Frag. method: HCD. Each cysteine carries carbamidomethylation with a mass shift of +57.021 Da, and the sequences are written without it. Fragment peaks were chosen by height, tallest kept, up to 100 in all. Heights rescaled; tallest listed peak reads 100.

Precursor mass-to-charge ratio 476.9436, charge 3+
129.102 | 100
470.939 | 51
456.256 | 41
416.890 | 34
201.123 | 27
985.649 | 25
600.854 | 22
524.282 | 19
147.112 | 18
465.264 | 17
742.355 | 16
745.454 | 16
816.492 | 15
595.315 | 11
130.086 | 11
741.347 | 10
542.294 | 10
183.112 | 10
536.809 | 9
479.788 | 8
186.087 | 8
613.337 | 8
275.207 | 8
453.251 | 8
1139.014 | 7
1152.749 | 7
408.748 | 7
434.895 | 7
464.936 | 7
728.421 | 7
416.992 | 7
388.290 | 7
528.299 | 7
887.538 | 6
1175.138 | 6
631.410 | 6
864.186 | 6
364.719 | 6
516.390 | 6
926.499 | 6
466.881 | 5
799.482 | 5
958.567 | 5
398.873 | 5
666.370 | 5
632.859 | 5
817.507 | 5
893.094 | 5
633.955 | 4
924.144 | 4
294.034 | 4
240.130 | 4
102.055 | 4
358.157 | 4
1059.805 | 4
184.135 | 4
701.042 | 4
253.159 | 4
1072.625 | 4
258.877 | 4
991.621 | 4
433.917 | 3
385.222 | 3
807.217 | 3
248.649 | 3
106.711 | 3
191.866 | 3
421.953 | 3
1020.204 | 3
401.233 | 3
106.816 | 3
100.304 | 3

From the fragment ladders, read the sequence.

The precursor, m/z 476.9436 with charge state 3+, has neutral mass 1427.809 Da.

y ladder (C-terminus first), start = water + proton (19.018):
y1 147.112: +128.094 = K
y2 275.207: +128.095 = K
y3 388.290: +113.083 = L/I
y4 516.390: +128.100 = K
y5 631.410: +115.020 = D
y6 745.454: +114.044 = N
y7 816.492: +71.038 = A
y8 887.538: +71.046 = A
y9 958.567: +71.029 = A
y10 1072.625: +114.058 = N
Remaining mass between the last y ion and MH+: 356.19 = an unassigned stretch

b-ion ladder, read starting at the N-terminus, from a single proton (1.007):
b 542.294: +541.287 = an unassigned stretch
b 613.337: +71.043 = A

From these steps alone: (356.19 Da)NAAANDKLKK. Each L may be isoleucine.

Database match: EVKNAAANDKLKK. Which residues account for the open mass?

- EVK: calculated 356.206, observed 356.19
Whole peptide: calculated 1427.810 Da, measured 1427.809.

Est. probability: 99%
Fragment ions:
m/z 102.055: a1
m/z 129.102: y1-18
m/z 130.086: y1-17
m/z 147.112: y1
m/z 186.087: internal-NA
m/z 201.123: a2
m/z 275.207: y2
m/z 364.719: y6-17(2+)
m/z 385.222: internal-KNAA
m/z 388.290: y3
m/z 408.748: y7(2+)
m/z 453.251: b4-18
m/z 470.939: prec-18(3+)
m/z 479.788: y9(2+)
m/z 516.390: y4
m/z 524.282: b5-18
m/z 528.299: y10-17(2+)
m/z 536.809: y10(2+)
m/z 542.294: b5
m/z 595.315: b6-18
m/z 600.854: y11(2+)
m/z 613.337: b6
m/z 631.410: y5
m/z 632.859: b12-18(2+)
m/z 728.421: y6-17
m/z 745.454: y6
m/z 816.492: y7
m/z 887.538: y8
m/z 958.567: y9
m/z 1072.625: y10